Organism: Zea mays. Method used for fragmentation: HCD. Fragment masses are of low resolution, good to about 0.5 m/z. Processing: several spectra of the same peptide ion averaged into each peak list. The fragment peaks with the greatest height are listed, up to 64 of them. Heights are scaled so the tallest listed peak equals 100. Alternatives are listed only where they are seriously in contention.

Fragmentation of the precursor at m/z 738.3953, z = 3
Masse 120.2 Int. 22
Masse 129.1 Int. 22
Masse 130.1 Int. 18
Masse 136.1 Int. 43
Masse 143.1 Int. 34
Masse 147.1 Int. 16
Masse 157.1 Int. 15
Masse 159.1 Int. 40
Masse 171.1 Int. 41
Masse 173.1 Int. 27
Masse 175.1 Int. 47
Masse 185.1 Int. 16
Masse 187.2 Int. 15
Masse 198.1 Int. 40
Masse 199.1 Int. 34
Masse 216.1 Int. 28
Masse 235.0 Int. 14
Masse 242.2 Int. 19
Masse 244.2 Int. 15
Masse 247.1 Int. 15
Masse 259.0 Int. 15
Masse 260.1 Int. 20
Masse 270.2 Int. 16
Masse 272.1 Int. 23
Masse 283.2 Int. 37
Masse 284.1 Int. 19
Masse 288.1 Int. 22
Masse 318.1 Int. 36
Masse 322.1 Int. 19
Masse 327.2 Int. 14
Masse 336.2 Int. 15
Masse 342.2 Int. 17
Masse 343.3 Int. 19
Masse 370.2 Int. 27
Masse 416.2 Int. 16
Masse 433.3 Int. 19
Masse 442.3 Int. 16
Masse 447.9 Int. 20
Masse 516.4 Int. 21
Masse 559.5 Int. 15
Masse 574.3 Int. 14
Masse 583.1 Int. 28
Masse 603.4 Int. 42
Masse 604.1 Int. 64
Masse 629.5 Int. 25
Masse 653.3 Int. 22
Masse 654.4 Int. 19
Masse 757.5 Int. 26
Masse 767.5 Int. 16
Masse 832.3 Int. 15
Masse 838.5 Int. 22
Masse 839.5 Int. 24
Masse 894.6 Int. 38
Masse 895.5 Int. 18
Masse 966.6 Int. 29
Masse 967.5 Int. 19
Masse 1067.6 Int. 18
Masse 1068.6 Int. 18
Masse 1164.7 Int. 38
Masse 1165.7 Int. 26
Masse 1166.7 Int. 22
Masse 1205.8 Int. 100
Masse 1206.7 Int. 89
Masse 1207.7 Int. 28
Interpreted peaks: {"175.1": "y1 +R", "516.4": "y4 +ILD", "629.5": "y5 +I", "757.5": "y6 +Q", "894.6": "y7 +H", "447.9": "y7^2+", "1205.8": "y10 +PTI", "603.4": "y10^2+", "653.3": "y11^2+ +V", "216.1": "b3 +ASG", "574.3": "b6 +ATW", "838.5": "b8 +YT", "604.1": "b12^2+", "157.1": "y1-18", "198.1": "b3-18", "370.2": "b5-18", "136.1": "immonium Y", "895.5": "y7 isotope", "1206.7": "y10 isotope"}
Possible sequences: {"ASGATWYTAVPTIHQIILDR": "99%"}
Modifications: none
Matched intensity: 42%
Bond coverage: 11 of 19
Stretches of unproven order: A1-G3, A4-W6, Y7-T8, P11-T12, I17-D19